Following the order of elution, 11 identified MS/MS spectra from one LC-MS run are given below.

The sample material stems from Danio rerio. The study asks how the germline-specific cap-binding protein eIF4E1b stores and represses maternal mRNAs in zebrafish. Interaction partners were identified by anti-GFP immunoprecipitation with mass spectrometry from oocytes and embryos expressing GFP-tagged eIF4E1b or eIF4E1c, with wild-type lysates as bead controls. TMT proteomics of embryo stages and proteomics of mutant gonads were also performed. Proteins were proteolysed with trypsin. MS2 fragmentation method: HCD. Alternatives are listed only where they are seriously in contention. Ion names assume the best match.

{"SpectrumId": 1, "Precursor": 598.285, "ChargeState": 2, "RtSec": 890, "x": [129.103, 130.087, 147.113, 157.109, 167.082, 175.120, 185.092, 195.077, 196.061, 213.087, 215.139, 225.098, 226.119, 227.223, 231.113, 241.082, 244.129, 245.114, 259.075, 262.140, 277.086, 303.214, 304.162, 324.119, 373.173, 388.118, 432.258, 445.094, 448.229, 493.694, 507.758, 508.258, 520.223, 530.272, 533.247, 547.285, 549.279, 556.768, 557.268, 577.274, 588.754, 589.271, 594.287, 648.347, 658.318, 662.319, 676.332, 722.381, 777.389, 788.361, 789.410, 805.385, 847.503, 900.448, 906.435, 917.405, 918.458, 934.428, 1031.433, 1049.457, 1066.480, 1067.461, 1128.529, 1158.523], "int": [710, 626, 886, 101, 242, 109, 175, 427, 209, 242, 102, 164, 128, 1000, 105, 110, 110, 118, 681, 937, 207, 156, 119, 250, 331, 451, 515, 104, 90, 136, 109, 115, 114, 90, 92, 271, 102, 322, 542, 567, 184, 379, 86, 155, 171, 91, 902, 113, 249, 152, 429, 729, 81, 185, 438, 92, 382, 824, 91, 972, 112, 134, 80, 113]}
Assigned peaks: b8 1049.46; y2 262.14; y1 147.11; b7 934.43; b6 805.39; y1-H2O 129.10; y1-NH3 130.09; b4 577.27; a7 906.44; y3-H2O 373.17; a6 777.39; b6-NH3 788.36; y2-NH3 245.11; y4 520.22; y2-H2O 244.13; a4 549.28; b7-NH3 917.41; b3 448.23
Leading candidate: RYQEVEEDK
Reliability: near certain, 99%
Modifications: none; Theoretical neutral mass: 1194.5517 Da; Precursor neutral mass: 1194.555 Da; Residues whose order the peaks leave open: R1-Q3

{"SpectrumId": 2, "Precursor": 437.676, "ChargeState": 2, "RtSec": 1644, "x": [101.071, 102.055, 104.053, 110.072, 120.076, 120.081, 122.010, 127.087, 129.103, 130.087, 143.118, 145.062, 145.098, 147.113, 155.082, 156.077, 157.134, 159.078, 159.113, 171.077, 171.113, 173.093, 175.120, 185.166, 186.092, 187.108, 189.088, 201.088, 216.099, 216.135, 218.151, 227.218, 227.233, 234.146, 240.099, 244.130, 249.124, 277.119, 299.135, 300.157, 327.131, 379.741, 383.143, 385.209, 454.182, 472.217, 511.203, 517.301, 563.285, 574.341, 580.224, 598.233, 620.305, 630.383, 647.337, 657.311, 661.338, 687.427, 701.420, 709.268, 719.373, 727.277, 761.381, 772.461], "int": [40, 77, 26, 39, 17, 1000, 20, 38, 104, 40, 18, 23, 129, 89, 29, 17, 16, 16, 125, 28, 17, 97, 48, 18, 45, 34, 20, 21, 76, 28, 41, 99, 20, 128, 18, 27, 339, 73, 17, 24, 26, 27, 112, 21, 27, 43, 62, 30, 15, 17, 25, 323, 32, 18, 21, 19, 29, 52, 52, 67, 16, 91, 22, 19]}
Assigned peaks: F immonium 120.08; a2 249.12; y6 598.23; y2 234.15; y3 383.14; y1-H2O 129.10; y7 727.28; y1 147.11; E immonium 102.06; int. SGA 216.10; b2 277.12; y7-H2O 709.27; y5 511.20; y1-NH3 130.09; y2-H2O 216.14; y4 454.18; y6-H2O 580.22; int. SG 145.06
Leading candidate: FESGAC[+45.9877]SK
Reliability: very likely, 90%
Precursor neutral mass: 873.337 Da

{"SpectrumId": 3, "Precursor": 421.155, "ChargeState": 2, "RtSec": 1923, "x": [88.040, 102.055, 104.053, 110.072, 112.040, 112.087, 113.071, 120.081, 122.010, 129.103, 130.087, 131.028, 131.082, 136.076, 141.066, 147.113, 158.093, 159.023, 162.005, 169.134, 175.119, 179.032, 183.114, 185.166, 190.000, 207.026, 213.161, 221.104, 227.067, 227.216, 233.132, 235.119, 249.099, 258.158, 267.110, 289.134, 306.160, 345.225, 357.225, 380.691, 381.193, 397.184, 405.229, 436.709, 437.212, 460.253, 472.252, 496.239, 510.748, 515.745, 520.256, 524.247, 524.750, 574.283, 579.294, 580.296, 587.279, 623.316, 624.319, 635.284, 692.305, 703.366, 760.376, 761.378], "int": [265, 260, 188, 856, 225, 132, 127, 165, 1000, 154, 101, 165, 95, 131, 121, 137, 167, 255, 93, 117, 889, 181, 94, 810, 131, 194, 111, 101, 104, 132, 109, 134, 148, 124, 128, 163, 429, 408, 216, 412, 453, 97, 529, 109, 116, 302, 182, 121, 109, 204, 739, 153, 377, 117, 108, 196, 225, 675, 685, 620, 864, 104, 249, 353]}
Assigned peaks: a1 122.01; y1 175.12; y6 692.31; y4 520.26; y5 635.28; y3 405.23; y2 306.16; D immonium 88.04; b2 207.03; M immonium 104.05; a2 179.03; y1-NH3 158.09; y2-NH3 289.13; R-NH3 immonium 112.09
Leading candidate: C[+45.9877]GDDVMR
Reliability: very likely, 90%
Precursor neutral mass: 840.295 Da

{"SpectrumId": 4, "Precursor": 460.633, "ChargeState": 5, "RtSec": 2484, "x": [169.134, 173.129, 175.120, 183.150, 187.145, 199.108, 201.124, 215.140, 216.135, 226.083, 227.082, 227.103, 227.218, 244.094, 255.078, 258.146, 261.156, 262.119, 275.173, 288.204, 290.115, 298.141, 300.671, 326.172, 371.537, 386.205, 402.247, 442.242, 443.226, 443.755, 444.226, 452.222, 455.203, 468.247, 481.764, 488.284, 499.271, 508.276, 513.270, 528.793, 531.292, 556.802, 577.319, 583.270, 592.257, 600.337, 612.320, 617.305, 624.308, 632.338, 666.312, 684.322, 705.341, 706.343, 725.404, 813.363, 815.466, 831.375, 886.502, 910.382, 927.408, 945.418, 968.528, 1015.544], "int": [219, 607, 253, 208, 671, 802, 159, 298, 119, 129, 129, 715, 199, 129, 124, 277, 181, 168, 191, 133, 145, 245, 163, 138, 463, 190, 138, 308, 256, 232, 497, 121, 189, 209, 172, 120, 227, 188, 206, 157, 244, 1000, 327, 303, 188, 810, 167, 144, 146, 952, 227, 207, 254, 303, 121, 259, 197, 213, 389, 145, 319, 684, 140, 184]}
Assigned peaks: y10 2+ 556.80; y5 600.34; b8 945.42; y10 3+ 371.54; y8 886.50; b8-H2O 927.41; b5-H2O 583.27; y2-NH3 258.15; b7-H2O 813.36; int. PEA 298.14; y8 2+ 443.76; y9-H2O 2+ 499.27; b7 831.38; b4-H2O 468.25; b6-H2O 684.32; int. PEASK 513.27; y7 815.47; y2 275.17; y3-H2O 386.21; y9 2+ 508.28; y9 1015.54; y11-H2O 2+ 612.32; y5 2+ 300.67; int. PVE 326.17
Leading candidate: EDKLDTENIEPEASKPVEQK
Reliability: very likely, 90%
Modifications: none; Theoretical neutral mass: 2298.1227 Da; Precursor neutral mass: 2298.129 Da; Residues whose order the peaks leave open: E1-E7, I9-E10, S14-K15, P16-E18, Q19-K20

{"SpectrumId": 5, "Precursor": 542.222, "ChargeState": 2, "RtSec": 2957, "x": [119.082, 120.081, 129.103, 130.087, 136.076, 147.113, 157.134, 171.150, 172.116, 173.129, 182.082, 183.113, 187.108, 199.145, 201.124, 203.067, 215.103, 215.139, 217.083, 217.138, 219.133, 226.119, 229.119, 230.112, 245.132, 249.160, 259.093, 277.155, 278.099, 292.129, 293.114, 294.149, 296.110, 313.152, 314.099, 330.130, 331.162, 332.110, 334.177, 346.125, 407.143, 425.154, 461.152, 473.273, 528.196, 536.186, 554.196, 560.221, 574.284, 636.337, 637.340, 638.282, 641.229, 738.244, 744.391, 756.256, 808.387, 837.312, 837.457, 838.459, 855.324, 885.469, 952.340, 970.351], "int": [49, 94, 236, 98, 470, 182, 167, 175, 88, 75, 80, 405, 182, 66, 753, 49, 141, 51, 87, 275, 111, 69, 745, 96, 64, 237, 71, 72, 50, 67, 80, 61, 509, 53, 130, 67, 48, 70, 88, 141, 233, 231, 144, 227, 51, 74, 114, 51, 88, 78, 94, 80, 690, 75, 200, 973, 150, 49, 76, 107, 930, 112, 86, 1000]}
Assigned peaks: y8 970.35; y6 756.26; y7 855.32; a2 201.12; b2 229.12; y5 641.23; y2 296.11; y1-H2O 129.10; y3-H2O 407.14; y3 425.15; y1 147.11; int. DV-CO 187.11; int. DSEE 461.15; int. DV 215.10; int. SEE 346.13; int. DSE-H2O 314.10; y4 554.20; y1-NH3 130.09; int. SE 217.08; y8-H2O 952.34; y6-H2O 738.24; y4-H2O 536.19; int. EE 259.09; int. DSE 332.11; int. DVD 330.13; y2-H2O 278.10; int. DS 203.07; y7-H2O 837.31
Leading candidate: LDVDSEEC[+45.9877]K
Reliability: very likely, 90%
Precursor neutral mass: 1082.429 Da

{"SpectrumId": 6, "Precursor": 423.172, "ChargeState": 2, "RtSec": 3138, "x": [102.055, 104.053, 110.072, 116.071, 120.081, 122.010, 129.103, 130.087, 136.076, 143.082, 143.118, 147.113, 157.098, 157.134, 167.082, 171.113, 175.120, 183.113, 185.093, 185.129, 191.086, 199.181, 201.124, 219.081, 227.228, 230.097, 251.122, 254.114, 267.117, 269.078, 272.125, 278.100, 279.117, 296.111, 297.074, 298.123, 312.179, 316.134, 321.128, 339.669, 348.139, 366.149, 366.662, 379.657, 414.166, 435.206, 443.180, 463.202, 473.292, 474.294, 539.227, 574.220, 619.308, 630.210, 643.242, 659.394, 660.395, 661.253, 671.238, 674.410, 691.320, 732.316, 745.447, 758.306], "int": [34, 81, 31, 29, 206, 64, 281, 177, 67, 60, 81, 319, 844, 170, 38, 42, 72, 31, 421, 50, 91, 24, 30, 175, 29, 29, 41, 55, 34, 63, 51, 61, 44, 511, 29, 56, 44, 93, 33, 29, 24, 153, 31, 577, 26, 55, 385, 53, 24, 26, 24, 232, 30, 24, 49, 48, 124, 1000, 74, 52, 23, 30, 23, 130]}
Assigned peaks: y5 661.25; a2 157.10; y6 2+ 379.66; y2 296.11; b2 185.09; y3 443.18; y1 147.11; y1-H2O 129.10; y4 574.22; F immonium 120.08; y1-NH3 130.09; int. SM 219.08; int. SMF 366.15; y6 758.31; int. PSM 316.13; int. SM-CO 191.09; M immonium 104.05; int. FC[+45.9877]-CO 269.08; y2-H2O 278.10; int. PSM-H2O 298.12; b3-H2O 254.11; int. PSMF 463.20; b3 272.13; y5-H2O 643.24; int. MF 279.12; int. MF-CO 251.12; b2-H2O 167.08; int. FC[+45.9877] 297.07; precursor-H2O 2+ 414.17; int. SMF-H2O 348.14
Leading candidate: SPSMFC[+45.9877]K
Reliability: very likely, 90%
Precursor neutral mass: 844.329 Da

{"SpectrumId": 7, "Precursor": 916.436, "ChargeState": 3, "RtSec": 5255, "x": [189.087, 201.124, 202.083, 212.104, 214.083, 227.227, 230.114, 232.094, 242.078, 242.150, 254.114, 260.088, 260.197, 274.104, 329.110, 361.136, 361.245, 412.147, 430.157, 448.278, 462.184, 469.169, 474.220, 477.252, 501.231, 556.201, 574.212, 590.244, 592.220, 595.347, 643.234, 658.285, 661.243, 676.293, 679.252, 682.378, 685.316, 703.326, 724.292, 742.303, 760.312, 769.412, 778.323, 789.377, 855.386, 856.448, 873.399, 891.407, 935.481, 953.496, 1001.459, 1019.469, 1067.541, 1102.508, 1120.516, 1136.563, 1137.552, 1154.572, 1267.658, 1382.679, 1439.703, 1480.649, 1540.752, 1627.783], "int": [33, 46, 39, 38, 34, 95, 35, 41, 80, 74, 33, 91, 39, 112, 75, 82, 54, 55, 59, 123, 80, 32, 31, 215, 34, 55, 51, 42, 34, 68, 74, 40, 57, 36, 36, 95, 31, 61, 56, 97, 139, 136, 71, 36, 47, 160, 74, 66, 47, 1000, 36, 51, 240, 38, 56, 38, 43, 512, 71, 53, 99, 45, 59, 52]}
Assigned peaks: y9 953.50; y11 1154.57; y10 1067.54; y9 2+ 477.25; y8 856.45; b9-H2O 760.31; y7 769.41; y4 448.28; int. TGD 274.10; y14 1439.70; y6 682.38; b3 260.09; int. STGD 361.14; b3-H2O 242.08; b4-H2O 329.11; int. LQ 242.15; b10-H2O 873.40; y12 1267.66; b9 778.32; y5 595.35; b10 891.41; y15 1540.75; b5-H2O 430.16; b8-H2O 661.24; b12 1120.52; y3 361.25; y13 1382.68; y16 1627.78; b7-H2O 574.21; b11 1019.47; y9-H2O 935.48; int. IS 201.12; b16 1480.65; y11-NH3 1137.55; a3 232.09; y2 260.20; int. SN 202.08; b12-H2O 1102.51; int. NP 212.10; y11-H2O 1136.56; b8 679.25; b11-H2O 1001.46; int. QT 230.11; b7 592.22; int. ST 189.09
Leading candidate: DGSSTGSSVLQTSTGDISNPSSSFSTLK
Reliability: near certain, 99%
Modifications: none; Theoretical neutral mass: 2746.2781 Da; Precursor neutral mass: 2746.286 Da; Residues whose order the peaks leave open: D1-S3, S4-S7, L27-K28

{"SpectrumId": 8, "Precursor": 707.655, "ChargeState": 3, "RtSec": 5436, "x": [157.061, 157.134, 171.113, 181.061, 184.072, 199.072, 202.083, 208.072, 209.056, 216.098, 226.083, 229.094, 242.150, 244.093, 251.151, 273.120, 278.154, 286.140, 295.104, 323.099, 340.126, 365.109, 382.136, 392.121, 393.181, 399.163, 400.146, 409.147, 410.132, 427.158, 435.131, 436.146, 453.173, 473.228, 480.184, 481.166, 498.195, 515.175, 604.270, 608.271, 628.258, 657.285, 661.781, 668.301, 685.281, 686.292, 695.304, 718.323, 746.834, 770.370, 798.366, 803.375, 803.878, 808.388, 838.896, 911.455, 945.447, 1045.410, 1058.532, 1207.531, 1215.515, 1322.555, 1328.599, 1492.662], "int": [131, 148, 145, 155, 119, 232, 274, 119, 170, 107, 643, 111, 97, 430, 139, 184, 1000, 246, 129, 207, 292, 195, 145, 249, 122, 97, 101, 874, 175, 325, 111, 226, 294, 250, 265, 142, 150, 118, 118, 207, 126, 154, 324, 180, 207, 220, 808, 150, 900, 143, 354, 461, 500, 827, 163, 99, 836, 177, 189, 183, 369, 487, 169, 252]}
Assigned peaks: y2 278.15; y13 2+ 746.83; y8 945.45; y7 808.39; y6 695.30; b2-H2O 226.08; y14 2+ iso1 803.88; y11 1322.56; y14 2+ 803.38; b2 244.09; b4-H2O 427.16; y11 2+ 661.78; b3-H2O 340.13; int. NS 202.08; y13 1492.66; y8 2+ 473.23; int. GID 286.14; y5 608.27; y9 1058.53; int. NSA 273.12; y10 1207.53; b7-H2O 668.30; b10-H2O 1045.41; y15 2+ 838.90; b12 2+ 657.29; y12 2+ 718.32; b5-H2O 498.20; int. LG 171.11; int. LH 251.15; y3 393.18; int. NS-H2O 184.07; int. DC[+45.9877]LH 515.18; y10 2+ 604.27; int. NN 229.09; a2 216.10; int. C[+45.9877]LH 400.15; int. ALG 242.15
Leading candidate: ENNSALGIDC[+45.9877]LHLSTNDMK
Reliability: very likely, 90%
Precursor neutral mass: 2119.943 Da

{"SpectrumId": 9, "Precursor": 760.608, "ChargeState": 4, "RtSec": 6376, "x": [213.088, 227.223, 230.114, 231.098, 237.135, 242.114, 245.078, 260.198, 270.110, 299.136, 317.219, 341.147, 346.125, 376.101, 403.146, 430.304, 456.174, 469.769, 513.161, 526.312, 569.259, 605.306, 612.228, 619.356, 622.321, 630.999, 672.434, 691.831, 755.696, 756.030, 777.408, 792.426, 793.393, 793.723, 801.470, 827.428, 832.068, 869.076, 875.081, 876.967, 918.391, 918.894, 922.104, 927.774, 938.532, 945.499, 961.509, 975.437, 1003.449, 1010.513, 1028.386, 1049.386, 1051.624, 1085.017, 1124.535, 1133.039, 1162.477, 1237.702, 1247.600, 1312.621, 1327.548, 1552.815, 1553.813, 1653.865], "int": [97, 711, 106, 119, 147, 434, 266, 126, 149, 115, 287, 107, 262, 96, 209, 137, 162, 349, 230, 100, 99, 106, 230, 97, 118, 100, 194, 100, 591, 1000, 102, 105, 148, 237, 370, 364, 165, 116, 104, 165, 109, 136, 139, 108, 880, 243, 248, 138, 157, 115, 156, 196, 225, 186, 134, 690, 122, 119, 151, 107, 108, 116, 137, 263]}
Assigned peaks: y19 3+ iso1 756.03; y8 938.53; y19 2+ 1133.04; y19 3+ 755.70; b3-H2O 242.11; y7 801.47; y14 2+ 827.43; y8 2+ 469.77; y3 317.22; int. ED 245.08; y14 1653.87; int. TED 346.13; y16 2+ 945.50; y20 3+ iso1 793.72; int. PC[+45.9877]EH 513.16; int. PC[+45.9877]EHV 612.23; y9 1051.62; int. GTED 403.15; y6 672.43; y15 2+ 876.97; y20 3+ 793.39; int. HV 237.14; y13 iso1 1553.81; y4 430.30; y19-NH3 2+ 1124.54; y2 260.20; y10 1237.70; int. TE 231.10; y13 1552.82; b4-H2O 299.14; int. AGT 230.11; y9 2+ 526.31; int. TE-H2O 213.09; y10 2+ 619.36; int. PC[+45.9877]E 376.10
Leading candidate: TSAGTEDLPC[+45.9877]EHVTGEEWIHEELLGLK
Reliability: very likely, 90%
Precursor neutral mass: 3038.403 Da

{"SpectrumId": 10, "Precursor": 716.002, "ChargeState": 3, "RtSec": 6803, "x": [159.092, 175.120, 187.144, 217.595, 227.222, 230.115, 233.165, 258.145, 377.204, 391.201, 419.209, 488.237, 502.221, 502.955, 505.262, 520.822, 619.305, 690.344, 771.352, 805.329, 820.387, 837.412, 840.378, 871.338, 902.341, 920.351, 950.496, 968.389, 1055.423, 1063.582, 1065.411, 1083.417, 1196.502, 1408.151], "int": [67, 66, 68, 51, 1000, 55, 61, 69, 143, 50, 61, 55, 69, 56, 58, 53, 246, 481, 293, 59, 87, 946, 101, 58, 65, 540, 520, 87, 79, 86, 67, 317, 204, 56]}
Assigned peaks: y7 837.41; b8 920.35; y8 950.50; y6 690.34; b9 1083.42; b7 771.35; y5 619.31; b10 1196.50; y3 377.20; y7-NH3 820.39; y9 1063.58; a9 1055.42; y2-H2O 258.15; b9-H2O 1065.41; b8-H2O 902.34; y7 2+ 419.21; y4 505.26; int. QT 230.12; y4-NH3 488.24
Leading candidate: DPKDDTVC[+45.9877]YLLFANQTEK
Reliability: very likely, 90%
Precursor neutral mass: 2144.984 Da

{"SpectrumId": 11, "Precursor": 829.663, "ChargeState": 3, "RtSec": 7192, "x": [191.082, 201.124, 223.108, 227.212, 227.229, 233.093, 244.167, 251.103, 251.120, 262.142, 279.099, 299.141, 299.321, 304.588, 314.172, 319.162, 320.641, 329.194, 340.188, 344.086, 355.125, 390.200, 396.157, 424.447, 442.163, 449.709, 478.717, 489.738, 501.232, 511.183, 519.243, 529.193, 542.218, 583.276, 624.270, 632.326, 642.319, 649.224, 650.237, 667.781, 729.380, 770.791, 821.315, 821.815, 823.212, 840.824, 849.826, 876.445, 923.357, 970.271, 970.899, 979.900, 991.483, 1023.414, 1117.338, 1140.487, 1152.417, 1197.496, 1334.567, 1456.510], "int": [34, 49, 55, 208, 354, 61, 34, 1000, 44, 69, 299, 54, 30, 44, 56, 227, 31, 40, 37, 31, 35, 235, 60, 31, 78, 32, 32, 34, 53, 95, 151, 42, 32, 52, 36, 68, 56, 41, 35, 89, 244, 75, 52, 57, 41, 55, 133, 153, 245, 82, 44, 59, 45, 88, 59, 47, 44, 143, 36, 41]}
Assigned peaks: a2 251.10; b2 279.10; y17 2+ 923.36; y7 729.38; y4 390.20; y3 319.16; y8 876.45; y5 519.24; y11 1197.50; y16 2+ 849.83; b4-H2O 511.18; y12 2+ 667.78; y19 2+ 1023.41; b3 442.16; y14 2+ 770.79; y2 262.14; y6 632.33; y18 2+ 979.90; y15 2+ iso1 821.82; int. IEA 314.17; y16-H2O 2+ 840.82; y5-H2O 501.23; y15 2+ 821.32; int. PIEAGD 583.28; int. SL 201.12; y9 991.48; y5-H2O 2+ 251.12; y18-H2O 2+ 970.90; b4 529.19; int. PIE 340.19; b5-H2O 624.27; y12 1334.57; int. GC[+45.9877]H 344.09
Leading candidate: DYYSLFGTGC[+45.9877]HGC[+45.9877]DFPIEAGDK
Reliability: very likely, 90%
Precursor neutral mass: 2485.967 Da